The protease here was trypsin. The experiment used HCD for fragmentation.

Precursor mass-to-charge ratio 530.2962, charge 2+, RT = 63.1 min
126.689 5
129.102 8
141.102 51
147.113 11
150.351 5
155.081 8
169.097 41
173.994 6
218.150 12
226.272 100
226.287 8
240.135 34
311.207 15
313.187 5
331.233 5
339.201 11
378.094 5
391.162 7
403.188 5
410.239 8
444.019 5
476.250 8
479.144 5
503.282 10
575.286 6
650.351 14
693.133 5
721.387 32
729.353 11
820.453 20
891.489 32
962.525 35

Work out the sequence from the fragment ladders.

The precursor at m/z 530.2962, charge 2+, has a neutral mass of 1058.578 Da.

y ladder (C-terminus first), start = water + proton (19.018):
y1 147.113: +128.095 = K
y2 218.150: +71.037 = A
y3 331.233: +113.083 = L/I
y5 503.282: +172.049 = perhaps D + G (order unknown)
y6 650.351: +147.069 = F
y7 721.387: +71.036 = A
y8 820.453: +99.066 = V
y9 891.489: +71.036 = A
y10 962.525: +71.036 = A
From: last y ion; to: whole peptide (MH+); difference: 97.06 = P

With a proton (1.007) as the starting point, the b ladder from the N-terminus reads:
b2 169.097: +168.090 = perhaps A + P (order unknown)
b3 240.135: +71.038 = A
b4 339.201: +99.066 = V
b5 410.239: +71.038 = A
b? 729.353: +319.114 = a gap, not read here
What is left from the last b ion to MH+ less water: 312.22 = possibly R + R

Sequence with mass gaps: PAAVAF[172.049 Da]LAK. L is written for L/I.

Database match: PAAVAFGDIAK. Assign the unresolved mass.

172.049 = GD (calculated 172.048)
Its calculated mass is 1058.576 Da, and the precursor gives 1058.578.

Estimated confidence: 0.99
Peak identities: 147.113: y(1) | 218.150: y(2) | 331.233: y(3) | 503.282: y(5) | 650.351: y(6) | 721.387: y(7) | 820.453: y(8) | 891.489: y(9) | 962.525: y(10) | 169.097: b(2) | 240.135: b(3) | 339.201: b(4) | 410.239: b(5) | 729.353: b(8) | 129.102: y(1)-18 | 141.102: a(2) | 311.207: a(4) | 313.187: int AAVA | 391.162: int AFGD